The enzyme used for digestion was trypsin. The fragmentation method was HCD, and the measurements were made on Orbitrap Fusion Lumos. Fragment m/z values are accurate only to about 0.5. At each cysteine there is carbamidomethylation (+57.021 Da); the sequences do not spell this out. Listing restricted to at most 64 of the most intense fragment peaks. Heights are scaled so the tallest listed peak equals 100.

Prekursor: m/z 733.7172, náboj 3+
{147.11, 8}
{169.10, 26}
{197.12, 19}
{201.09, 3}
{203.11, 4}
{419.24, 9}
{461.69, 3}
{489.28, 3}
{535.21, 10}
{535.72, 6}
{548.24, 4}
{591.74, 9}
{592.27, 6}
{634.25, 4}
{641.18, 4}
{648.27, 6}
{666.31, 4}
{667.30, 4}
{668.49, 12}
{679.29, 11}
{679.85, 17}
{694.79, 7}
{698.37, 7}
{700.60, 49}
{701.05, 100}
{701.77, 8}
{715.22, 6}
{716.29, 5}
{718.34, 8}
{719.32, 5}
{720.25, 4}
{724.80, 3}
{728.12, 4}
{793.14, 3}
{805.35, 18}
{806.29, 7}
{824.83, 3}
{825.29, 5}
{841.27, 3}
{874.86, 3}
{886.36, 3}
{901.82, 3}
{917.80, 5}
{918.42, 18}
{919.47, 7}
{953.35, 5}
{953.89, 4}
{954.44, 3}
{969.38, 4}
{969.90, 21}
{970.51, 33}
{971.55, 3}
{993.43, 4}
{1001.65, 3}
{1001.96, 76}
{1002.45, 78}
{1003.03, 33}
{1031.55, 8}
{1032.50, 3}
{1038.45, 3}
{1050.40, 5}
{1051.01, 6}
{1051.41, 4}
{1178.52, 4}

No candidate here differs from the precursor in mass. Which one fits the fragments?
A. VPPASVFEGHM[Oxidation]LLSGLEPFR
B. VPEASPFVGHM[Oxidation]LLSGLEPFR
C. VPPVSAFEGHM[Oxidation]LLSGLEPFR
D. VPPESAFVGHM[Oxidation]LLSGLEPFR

Choice A, VPPASVFEGHM[Oxidation]LLSGLEPFR. Compare the matched b and y ions: 16 for A, 13 for B, 14 for C and 13 for D.

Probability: 0.99
Matched peaks: [(169.10, "a2"), (197.12, "b2"), (419.24, "y3"), (548.24, "y4"), (668.49, "y18³⁺"), (698.37, "b7"), (701.05, "y19³⁺"), (718.34, "y6"), (805.35, "y7"), (806.29, "y7 M+1"), (824.83, "y14²⁺"), (918.42, "y8"), (919.47, "y8 M+1"), (953.35, "y17²⁺"), (1002.45, "y18²⁺"), (1031.55, "y9"), (1032.50, "y9 M+1"), (1178.52, "y10")]